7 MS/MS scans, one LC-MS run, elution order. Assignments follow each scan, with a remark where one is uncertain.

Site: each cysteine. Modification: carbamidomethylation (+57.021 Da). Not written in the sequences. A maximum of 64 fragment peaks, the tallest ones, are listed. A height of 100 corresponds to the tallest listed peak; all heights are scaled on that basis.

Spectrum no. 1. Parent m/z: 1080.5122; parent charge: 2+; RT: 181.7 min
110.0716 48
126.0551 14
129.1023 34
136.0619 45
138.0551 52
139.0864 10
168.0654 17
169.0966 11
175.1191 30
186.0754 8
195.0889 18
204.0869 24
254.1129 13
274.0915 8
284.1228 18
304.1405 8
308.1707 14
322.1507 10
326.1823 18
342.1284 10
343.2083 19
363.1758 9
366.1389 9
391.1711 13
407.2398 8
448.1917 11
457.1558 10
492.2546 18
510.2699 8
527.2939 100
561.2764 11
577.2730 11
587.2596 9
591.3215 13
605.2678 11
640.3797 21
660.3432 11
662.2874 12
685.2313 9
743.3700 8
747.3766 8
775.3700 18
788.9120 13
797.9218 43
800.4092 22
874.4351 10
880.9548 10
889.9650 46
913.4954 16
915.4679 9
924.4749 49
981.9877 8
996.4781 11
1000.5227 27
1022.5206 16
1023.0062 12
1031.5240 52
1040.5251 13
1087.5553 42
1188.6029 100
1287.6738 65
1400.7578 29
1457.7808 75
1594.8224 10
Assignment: VDS[Phospho]PSHGLVTSSLCIPSPAR (prob. 0.99)
Identified fragments:
110.0716 48 H immonium
126.0551 14 ?
129.1023 34 ?
136.0619 45 ?
138.0551 52 ?
139.0864 10 ?
168.0654 17 ?
169.0966 11 internal PA
175.1191 30 y1
186.0754 8 ?
195.0889 18 internal HG
204.0869 24 ?
254.1129 13 ?
274.0915 8 ?
284.1228 18 b3-H3PO4
304.1405 8 internal PSH-H2O
308.1707 14 internal HGL
322.1507 10 internal PSH
326.1823 18 y3-NH3
342.1284 10 ?
343.2083 19 y3
363.1758 9 ?
366.1389 9 ?
391.1711 13 ?
407.2398 8 internal HGLV
448.1917 11 ?
457.1558 10 ?
492.2546 18 internal PSHGL
510.2699 8 y5-NH3
527.2939 100 y5
561.2764 11 ?
577.2730 11 ?
587.2596 9 ?
591.3215 13 internal PSHGLV
605.2678 11 b6-H3PO4
640.3797 21 y6
660.3432 11 ?
662.2874 12 b7-H3PO4
685.2313 9 b6-H2O
743.3700 8 ?
747.3766 8 ?
775.3700 18 b8-H3PO4
788.9120 13 y15-H2O^2
797.9218 43 y15^2
800.4092 22 y7
874.4351 10 b9-H3PO4
880.9548 10 y17-H2O^2
889.9650 46 y17^2
913.4954 16 y8
915.4679 9 ?
924.4749 49 y18-H3PO4^2
981.9877 8 y19-H3PO4^2
996.4781 11 ?
1000.5227 27 y9
1022.5206 16 ?
1023.0062 12 ?
1031.5240 52 prec-H3PO4^2
1040.5251 13 ?
1087.5553 42 y10
1188.6029 100 y11
1287.6738 65 y12
1400.7578 29 y13
1457.7808 75 y14
1594.8224 10 ?

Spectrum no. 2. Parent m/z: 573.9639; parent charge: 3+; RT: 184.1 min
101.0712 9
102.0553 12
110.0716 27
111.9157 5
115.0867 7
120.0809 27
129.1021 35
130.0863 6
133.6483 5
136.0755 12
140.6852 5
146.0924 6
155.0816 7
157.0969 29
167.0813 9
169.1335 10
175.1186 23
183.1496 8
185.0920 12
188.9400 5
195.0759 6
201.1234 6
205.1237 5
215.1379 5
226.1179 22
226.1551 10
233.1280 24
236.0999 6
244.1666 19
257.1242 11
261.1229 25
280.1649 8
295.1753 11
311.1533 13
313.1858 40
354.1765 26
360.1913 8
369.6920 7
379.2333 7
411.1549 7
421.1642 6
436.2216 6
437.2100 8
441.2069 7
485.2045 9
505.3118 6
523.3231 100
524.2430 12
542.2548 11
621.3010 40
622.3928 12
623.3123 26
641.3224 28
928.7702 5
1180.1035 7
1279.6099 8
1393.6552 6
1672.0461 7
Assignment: SPQQTVPYVVPLS[Phospho]PK (prob. 0.99)
Identified fragments:
101.0712 9 Q immonium
102.0553 12 ?
110.0716 27 ?
111.9157 5 ?
115.0867 7 ?
120.0809 27 ?
129.1021 35 y1-H2O
130.0863 6 y1-NH3
133.6483 5 ?
136.0755 12 Y immonium
140.6852 5 ?
146.0924 6 ?
155.0816 7 ?
157.0969 29 a2
167.0813 9 b2-H2O
169.1335 10 ?
175.1186 23 ?
183.1496 8 ?
185.0920 12 b2
188.9400 5 ?
195.0759 6 ?
201.1234 6 internal TV
205.1237 5 ?
215.1379 5 ?
226.1179 22 internal PQ
226.1551 10 y2-H2O
233.1280 24 internal PY-CO
236.0999 6 ?
244.1666 19 y2
257.1242 11 internal QQ
261.1229 25 internal PY
280.1649 8 ?
295.1753 11 ?
311.1533 13 y5^2
313.1858 40 y3-H3PO4
354.1765 26 internal PQQ
360.1913 8 internal VPY
369.6920 7 ?
379.2333 7 ?
411.1549 7 ?
421.1642 6 ?
436.2216 6 ?
437.2100 8 ?
441.2069 7 b4
485.2045 9 ?
505.3118 6 ?
523.3231 100 y5-H3PO4
524.2430 12 y4
542.2548 11 b5
621.3010 40 y5
622.3928 12 y6-H3PO4
623.3123 26 b6-H2O
641.3224 28 b6
928.7702 5 ?
1180.1035 7 ?
1279.6099 8 ?
1393.6552 6 ?
1672.0461 7 ?

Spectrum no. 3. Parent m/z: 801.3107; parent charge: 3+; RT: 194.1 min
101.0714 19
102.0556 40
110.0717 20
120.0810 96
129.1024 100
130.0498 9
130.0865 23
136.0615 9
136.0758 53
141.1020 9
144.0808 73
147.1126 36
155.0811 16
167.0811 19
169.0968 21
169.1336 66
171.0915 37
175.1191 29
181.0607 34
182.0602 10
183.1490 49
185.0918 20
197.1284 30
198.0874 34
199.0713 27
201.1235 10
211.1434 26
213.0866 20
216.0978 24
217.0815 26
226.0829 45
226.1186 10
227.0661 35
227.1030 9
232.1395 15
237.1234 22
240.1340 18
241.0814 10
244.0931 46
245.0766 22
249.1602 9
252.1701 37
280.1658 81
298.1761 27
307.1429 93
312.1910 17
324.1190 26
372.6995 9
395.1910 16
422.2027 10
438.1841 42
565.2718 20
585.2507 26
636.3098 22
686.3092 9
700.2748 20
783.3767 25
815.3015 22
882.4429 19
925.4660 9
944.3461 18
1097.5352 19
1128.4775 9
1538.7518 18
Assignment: QDPVT[Phospho]YISETDEEDDFMCK (prob. 0.40); or QDPVTYIS[Phospho]ETDEEDDFMCK (prob. 0.30); or QDPVTYISET[Phospho]DEEDDFMCK (prob. 0.25)
Too few site-determining ions to place the modification firmly.
Identified fragments for the first candidate:
101.0714 19 a1
102.0556 40 E immonium
110.0717 20 ?
120.0810 96 F immonium
129.1024 100 y1-H2O
130.0498 9 ?
130.0865 23 y1-NH3
136.0615 9 ?
136.0758 53 Y immonium
141.1020 9 ?
144.0808 73 ?
147.1126 36 y1
155.0811 16 ?
167.0811 19 ?
169.0968 21 ?
169.1336 66 ?
171.0915 37 ?
175.1191 29 ?
181.0607 34 ?
182.0602 10 ?
183.1490 49 ?
185.0918 20 ?
197.1284 30 ?
198.0874 34 ?
199.0713 27 ?
201.1235 10 ?
211.1434 26 ?
213.0866 20 ?
216.0978 24 a2
217.0815 26 ?
226.0829 45 b2-H2O
226.1186 10 ?
227.0661 35 b2-NH3
227.1030 9 ?
232.1395 15 ?
237.1234 22 ?
240.1340 18 ?
241.0814 10 ?
244.0931 46 b2
245.0766 22 ?
249.1602 9 ?
252.1701 37 ?
280.1658 81 ?
298.1761 27 ?
307.1429 93 y2
312.1910 17 ?
324.1190 26 b3-NH3
372.6995 9 ?
395.1910 16 ?
422.2027 10 b4-H2O
438.1841 42 y3
565.2718 20 ?
585.2507 26 y4
636.3098 22 ?
686.3092 9 b6-H3PO4
700.2748 20 y5
783.3767 25 ?
815.3015 22 y6
882.4429 19 ?
925.4660 9 ?
944.3461 18 y7
1097.5352 19 ?
1128.4775 9 ?
1538.7518 18 ?

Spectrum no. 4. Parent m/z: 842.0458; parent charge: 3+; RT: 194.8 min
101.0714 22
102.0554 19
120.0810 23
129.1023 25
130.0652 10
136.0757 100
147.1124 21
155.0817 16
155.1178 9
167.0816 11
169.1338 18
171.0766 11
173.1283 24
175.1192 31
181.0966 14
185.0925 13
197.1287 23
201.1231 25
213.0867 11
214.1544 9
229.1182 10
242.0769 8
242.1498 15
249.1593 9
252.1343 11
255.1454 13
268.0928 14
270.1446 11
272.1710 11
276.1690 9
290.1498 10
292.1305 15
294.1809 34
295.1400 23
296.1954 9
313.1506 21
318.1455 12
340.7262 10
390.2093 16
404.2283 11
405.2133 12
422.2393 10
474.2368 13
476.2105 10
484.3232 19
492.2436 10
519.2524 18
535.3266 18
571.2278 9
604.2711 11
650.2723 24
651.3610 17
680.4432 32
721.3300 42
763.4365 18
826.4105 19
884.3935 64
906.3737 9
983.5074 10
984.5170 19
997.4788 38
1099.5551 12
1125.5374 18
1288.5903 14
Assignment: QLS[Phospho]PTPGYPSQYQLYAMENTR (prob. 0.50); or QLSPT[Phospho]PGYPSQYQLYAMENTR (prob. 0.45)
Too few site-determining ions to place the modification firmly.
Identified fragments for the first candidate:
101.0714 22 a1
102.0554 19 E immonium
120.0810 23 ?
129.1023 25 ?
130.0652 10 ?
136.0757 100 Y immonium
147.1124 21 ?
155.0817 16 ?
155.1178 9 ?
167.0816 11 ?
169.1338 18 ?
171.0766 11 ?
173.1283 24 ?
175.1192 31 y1
181.0966 14 ?
185.0925 13 ?
197.1287 23 ?
201.1231 25 ?
213.0867 11 ?
214.1544 9 a2
229.1182 10 ?
242.0769 8 ?
242.1498 15 b2
249.1593 9 ?
252.1343 11 ?
255.1454 13 ?
268.0928 14 ?
270.1446 11 ?
272.1710 11 ?
276.1690 9 y2
290.1498 10 ?
292.1305 15 ?
294.1809 34 ?
295.1400 23 internal PSQ-H2O
296.1954 9 ?
313.1506 21 internal PSQ
318.1455 12 internal PGY
340.7262 10 ?
390.2093 16 y3
404.2283 11 ?
405.2133 12 internal YQL
422.2393 10 ?
474.2368 13 ?
476.2105 10 internal YPSQ
484.3232 19 ?
492.2436 10 ?
519.2524 18 y4
535.3266 18 ?
571.2278 9 ?
604.2711 11 internal PSQYQ
650.2723 24 ?
651.3610 17 ?
680.4432 32 ?
721.3300 42 y6
763.4365 18 ?
826.4105 19 b8-H3PO4
884.3935 64 y7
906.3737 9 b8-H2O
983.5074 10 ?
984.5170 19 ?
997.4788 38 y8
1099.5551 12 ?
1125.5374 18 y9
1288.5903 14 y10

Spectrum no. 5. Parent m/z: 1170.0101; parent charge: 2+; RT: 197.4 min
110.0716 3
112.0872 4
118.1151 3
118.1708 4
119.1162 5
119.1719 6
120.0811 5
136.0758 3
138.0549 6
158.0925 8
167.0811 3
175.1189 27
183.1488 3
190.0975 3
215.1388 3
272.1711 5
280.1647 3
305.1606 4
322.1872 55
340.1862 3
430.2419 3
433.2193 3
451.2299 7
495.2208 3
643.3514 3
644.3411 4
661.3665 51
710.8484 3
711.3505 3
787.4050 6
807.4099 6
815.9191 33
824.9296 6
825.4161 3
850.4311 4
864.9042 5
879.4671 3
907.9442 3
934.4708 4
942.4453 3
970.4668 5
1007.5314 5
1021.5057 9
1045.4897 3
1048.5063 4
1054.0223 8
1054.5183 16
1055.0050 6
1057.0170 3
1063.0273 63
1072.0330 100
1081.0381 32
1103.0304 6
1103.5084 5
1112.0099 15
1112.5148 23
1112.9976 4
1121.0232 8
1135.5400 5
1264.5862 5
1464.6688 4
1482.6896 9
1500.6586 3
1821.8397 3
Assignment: ELSNS[Phospho]PLRENSFGS[Phospho]PLEFR (prob. 0.65); or ELS[Phospho]NSPLRENSFGS[Phospho]PLEFR (prob. 0.35)
Too few site-determining ions to place the modification firmly.
Identified fragments for the first candidate:
110.0716 3 ?
112.0872 4 R-NH3 immonium
118.1151 3 ?
118.1708 4 ?
119.1162 5 ?
119.1719 6 ?
120.0811 5 F immonium
136.0758 3 ?
138.0549 6 ?
158.0925 8 y1-NH3
167.0811 3 ?
175.1189 27 y1
183.1488 3 ?
190.0975 3 ?
215.1388 3 a2
272.1711 5 ?
280.1647 3 ?
305.1606 4 y2-NH3
322.1872 55 y2
340.1862 3 internal PLE
430.2419 3 ?
433.2193 3 y3-H2O
451.2299 7 y3
495.2208 3 ?
643.3514 3 y5-H2O
644.3411 4 y5-NH3
661.3665 51 y5
710.8484 3 y12-H3PO4^2
711.3505 3 y12-H3PO4^2+i
787.4050 6 y7-H3PO4
807.4099 6 ?
815.9191 33 y14-H3PO4^2
824.9296 6 ?
825.4161 3 ?
850.4311 4 ?
864.9042 5 y14^2
879.4671 3 b8-H3PO4
907.9442 3 ?
934.4708 4 y8-H3PO4
942.4453 3 ?
970.4668 5 ?
1007.5314 5 ?
1021.5057 9 y9-H3PO4
1045.4897 3 ?
1048.5063 4 ?
1054.0223 8 ?
1054.5183 16 ?
1055.0050 6 ?
1057.0170 3 ?
1063.0273 63 ?
1072.0330 100 ?
1081.0381 32 ?
1103.0304 6 ?
1103.5084 5 ?
1112.0099 15 ?
1112.5148 23 ?
1112.9976 4 ?
1121.0232 8 prec-H3PO4^2
1135.5400 5 ?
1264.5862 5 y11-H3PO4
1464.6688 4 ?
1482.6896 9 ?
1500.6586 3 y12-H2O
1821.8397 3 ?

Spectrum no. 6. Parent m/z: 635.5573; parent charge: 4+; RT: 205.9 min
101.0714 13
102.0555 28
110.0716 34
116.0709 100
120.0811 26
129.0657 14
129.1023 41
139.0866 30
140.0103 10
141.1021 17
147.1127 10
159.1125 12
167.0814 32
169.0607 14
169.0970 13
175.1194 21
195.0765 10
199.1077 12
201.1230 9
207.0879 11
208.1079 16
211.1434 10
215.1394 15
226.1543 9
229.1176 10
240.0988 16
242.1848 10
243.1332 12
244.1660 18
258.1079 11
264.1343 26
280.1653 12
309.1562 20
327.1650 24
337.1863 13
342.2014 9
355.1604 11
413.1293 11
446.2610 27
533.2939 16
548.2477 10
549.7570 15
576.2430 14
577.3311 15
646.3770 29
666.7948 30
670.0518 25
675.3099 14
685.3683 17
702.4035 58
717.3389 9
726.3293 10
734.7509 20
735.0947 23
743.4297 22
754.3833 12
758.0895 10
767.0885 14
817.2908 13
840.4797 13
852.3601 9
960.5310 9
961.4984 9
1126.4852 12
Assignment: TPS[Phospho]PLVLEGTIEQSS[Phospho]PPLSPTTK (prob. 0.50); or TPS[Phospho]PLVLEGTIEQS[Phospho]SPPLSPTTK (prob. 0.20); or TPS[Phospho]PLVLEGT[Phospho]IEQSSPPLSPTTK (prob. 0.15)
Too few site-determining ions to place the modification firmly.
Identified fragments for the first candidate:
101.0714 13 Q immonium
102.0555 28 E immonium
110.0716 34 ?
116.0709 100 y2-NH3^2
120.0811 26 ?
129.0657 14 ?
129.1023 41 y1-H2O
139.0866 30 ?
140.0103 10 ?
141.1021 17 ?
147.1127 10 y1
159.1125 12 ?
167.0814 32 ?
169.0607 14 ?
169.0970 13 ?
175.1194 21 ?
195.0765 10 ?
199.1077 12 b2
201.1230 9 ?
207.0879 11 ?
208.1079 16 ?
211.1434 10 ?
215.1394 15 ?
226.1543 9 ?
229.1176 10 ?
240.0988 16 ?
242.1848 10 ?
243.1332 12 ?
244.1660 18 ?
258.1079 11 ?
264.1343 26 ?
280.1653 12 ?
309.1562 20 ?
327.1650 24 ?
337.1863 13 ?
342.2014 9 internal VLE
355.1604 11 ?
413.1293 11 ?
446.2610 27 y4
533.2939 16 y5
548.2477 10 a5
549.7570 15 ?
576.2430 14 b5
577.3311 15 b6-H3PO4
646.3770 29 y6
666.7948 30 ?
670.0518 25 ?
675.3099 14 b6
685.3683 17 ?
702.4035 58 ?
717.3389 9 ?
726.3293 10 ?
734.7509 20 ?
735.0947 23 ?
743.4297 22 y7
754.3833 12 ?
758.0895 10 ?
767.0885 14 ?
817.2908 13 ?
840.4797 13 y8
852.3601 9 ?
960.5310 9 ?
961.4984 9 ?
1126.4852 12 ?

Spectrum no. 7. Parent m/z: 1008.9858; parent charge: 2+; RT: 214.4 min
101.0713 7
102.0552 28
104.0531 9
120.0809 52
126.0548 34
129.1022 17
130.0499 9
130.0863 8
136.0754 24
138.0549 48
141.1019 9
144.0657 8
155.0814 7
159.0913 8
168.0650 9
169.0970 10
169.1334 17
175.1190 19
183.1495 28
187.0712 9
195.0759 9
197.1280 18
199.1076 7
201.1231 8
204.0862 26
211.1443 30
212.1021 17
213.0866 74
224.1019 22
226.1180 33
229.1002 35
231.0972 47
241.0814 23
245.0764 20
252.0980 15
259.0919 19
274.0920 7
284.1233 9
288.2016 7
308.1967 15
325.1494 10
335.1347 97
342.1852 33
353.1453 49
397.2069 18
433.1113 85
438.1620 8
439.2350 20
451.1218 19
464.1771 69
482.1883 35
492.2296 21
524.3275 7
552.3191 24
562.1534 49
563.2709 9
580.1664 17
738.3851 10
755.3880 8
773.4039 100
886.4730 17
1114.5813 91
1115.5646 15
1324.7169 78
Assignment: [Gln->pyro-Glu]-QS[Phospho]ATEIPLPMLPLADTEK (prob. 0.95)
Identified fragments:
101.0713 7 Q immonium
102.0552 28 E immonium
104.0531 9 M immonium
120.0809 52 ?
126.0548 34 ?
129.1022 17 y1-H2O
130.0499 9 ?
130.0863 8 y1-NH3
136.0754 24 ?
138.0549 48 ?
141.1019 9 ?
144.0657 8 ?
155.0814 7 ?
159.0913 8 ?
168.0650 9 ?
169.0970 10 ?
169.1334 17 ?
175.1190 19 ?
183.1495 28 ?
187.0712 9 ?
195.0759 9 ?
197.1280 18 ?
199.1076 7 ?
201.1231 8 ?
204.0862 26 ?
211.1443 30 ?
212.1021 17 ?
213.0866 74 ?
224.1019 22 ?
226.1180 33 ?
229.1002 35 ?
231.0972 47 ?
241.0814 23 ?
245.0764 20 ?
252.0980 15 b3-H3PO4
259.0919 19 ?
274.0920 7 ?
284.1233 9 ?
288.2016 7 ?
308.1967 15 internal PLP
325.1494 10 ?
335.1347 97 ?
342.1852 33 internal LPM
353.1453 49 b4-H3PO4
397.2069 18 internal PLAD
433.1113 85 b4-H2O
438.1620 8 ?
439.2350 20 internal PLPM
451.1218 19 b4
464.1771 69 ?
482.1883 35 b5-H3PO4
492.2296 21 y4
524.3275 7 ?
552.3191 24 internal PLPML
562.1534 49 b5-H2O
563.2709 9 y5
580.1664 17 b5
738.3851 10 ?
755.3880 8 y7-H2O
773.4039 100 y7
886.4730 17 ?
1114.5813 91 y10
1115.5646 15 ?
1324.7169 78 y12

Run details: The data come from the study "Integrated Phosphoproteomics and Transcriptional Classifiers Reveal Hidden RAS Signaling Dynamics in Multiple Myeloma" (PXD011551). The material is from Homo sapiens. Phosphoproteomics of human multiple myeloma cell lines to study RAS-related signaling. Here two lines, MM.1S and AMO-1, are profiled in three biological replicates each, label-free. Sample conditions: health: multiple myeloma; strain: MM.1S; extract: phosphopeptide enrichment (Fe3+-IMAC). Enzymatic digestion was performed using trypsin. The fragmentation method was HCD, and the measurements were made on Q Exactive Plus.